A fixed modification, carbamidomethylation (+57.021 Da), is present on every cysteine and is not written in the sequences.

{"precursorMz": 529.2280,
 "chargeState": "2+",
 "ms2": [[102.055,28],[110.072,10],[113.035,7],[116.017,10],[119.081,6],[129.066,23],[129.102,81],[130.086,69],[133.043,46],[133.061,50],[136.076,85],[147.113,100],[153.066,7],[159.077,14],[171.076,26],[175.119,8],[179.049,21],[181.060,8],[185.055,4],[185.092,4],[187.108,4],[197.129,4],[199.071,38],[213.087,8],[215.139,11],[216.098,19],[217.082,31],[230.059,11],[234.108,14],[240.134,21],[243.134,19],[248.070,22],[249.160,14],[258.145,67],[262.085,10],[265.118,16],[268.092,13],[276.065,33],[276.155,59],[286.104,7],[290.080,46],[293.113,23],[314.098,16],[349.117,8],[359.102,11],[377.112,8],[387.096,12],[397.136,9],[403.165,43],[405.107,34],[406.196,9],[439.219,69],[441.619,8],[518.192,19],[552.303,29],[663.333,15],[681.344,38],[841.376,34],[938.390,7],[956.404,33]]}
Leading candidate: TN(+0.98)CELYEK (prob. 0.99)
Modified residues: deamidation on N2
Explained intensity: 77%
Protein: Albumin (Alb, P02770)
Protein positions: 414-421
Order taken from the database: none
Peak labels: 102.06 = imm(E) | 129.10 = y(1)-H2O | 130.09 = y(1)-NH3 | 133.04 = imm(C(cam)) | 136.08 = imm(Y) | 147.11 = y(1) | 199.07 = b(2)-H2O | 215.14 = internal EL-CO | 217.08 = b(2) | 243.13 = internal EL | 248.07 = internal N(+0.98)C-CO | 258.15 = y(2)-H2O | 262.09 = internal CE-CO | 265.12 = internal YE-CO | 276.07 = internal N(+0.98)C | 276.16 = y(2) | 290.08 = internal CE | 293.11 = internal YE | 349.12 = a(3) | 359.10 = b(3)-H2O | 377.11 = b(3) | 387.10 = internal N(+0.98)CE-H2O | 403.17 = internal CEL | 405.11 = internal N(+0.98)CE | 406.20 = internal ELY | 439.22 = y(3) | 518.19 = internal N(+0.98)CEL | 552.30 = y(4) | 663.33 = y(5)-H2O | 681.34 = y(5) | 841.38 = y(6) | 938.39 = y(7)-H2O | 956.40 = y(7)

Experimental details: This sample is of Rattus norvegicus origin. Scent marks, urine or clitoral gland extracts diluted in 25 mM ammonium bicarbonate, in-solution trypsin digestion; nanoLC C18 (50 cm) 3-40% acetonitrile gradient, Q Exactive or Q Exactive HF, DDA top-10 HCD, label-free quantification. Conditions of this sample: method: nanoLC-MS/MS, data-dependent acquisition, label-free. The digesting enzyme was trypsin.